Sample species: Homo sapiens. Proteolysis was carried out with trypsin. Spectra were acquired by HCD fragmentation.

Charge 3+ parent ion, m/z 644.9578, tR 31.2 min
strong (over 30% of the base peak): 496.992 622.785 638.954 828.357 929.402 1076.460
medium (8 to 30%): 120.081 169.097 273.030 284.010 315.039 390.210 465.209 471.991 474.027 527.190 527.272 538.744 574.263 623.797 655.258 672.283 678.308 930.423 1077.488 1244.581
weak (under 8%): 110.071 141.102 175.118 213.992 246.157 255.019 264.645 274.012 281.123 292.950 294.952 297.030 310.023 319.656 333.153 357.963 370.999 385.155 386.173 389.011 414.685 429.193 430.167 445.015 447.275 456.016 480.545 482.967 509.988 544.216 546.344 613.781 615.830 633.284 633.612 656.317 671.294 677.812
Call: QGFNNQPAFTGDEHGSAR [99%]
Modified residues: none | Formula: C81H117N27O29 | Calculated monoisotopic mass: 1931.8511 Da | Precursor mass error: +0.3 ppm | Observed mass: 1931.852 Da | Residues the ladder does not order: Q1-F3, N4-Q6, G15-S16
Fragment assignments: 622.785 y12^2+ | 638.954 precursor-H2O^3+ | 929.402 y9 | 828.357 y8 | 1076.460 y10 | 120.081 imm. F | 538.744 y10^2+ | 465.209 y9^2+ | 1244.581 y12 | 672.283 b6-NH3 | 678.308 y13-NH3^2+ | 390.210 y4 | 574.263 y11^2+ | 527.272 y5 | 169.097 internal PA | 677.812 y13-H2O^2+ | 671.294 b6-H2O | 613.781 y12-H2O^2+ | 656.317 y6 | 544.216 b5-NH3 | 175.118 y1 | 141.102 internal PA-CO | 414.685 y8^2+ | 429.193 b4-H2O | 319.656 y6-H2O^2+ | 430.167 b4-NH3 | 333.153 b3 | 386.173 y7^2+ | 110.071 imm. H | 246.157 y2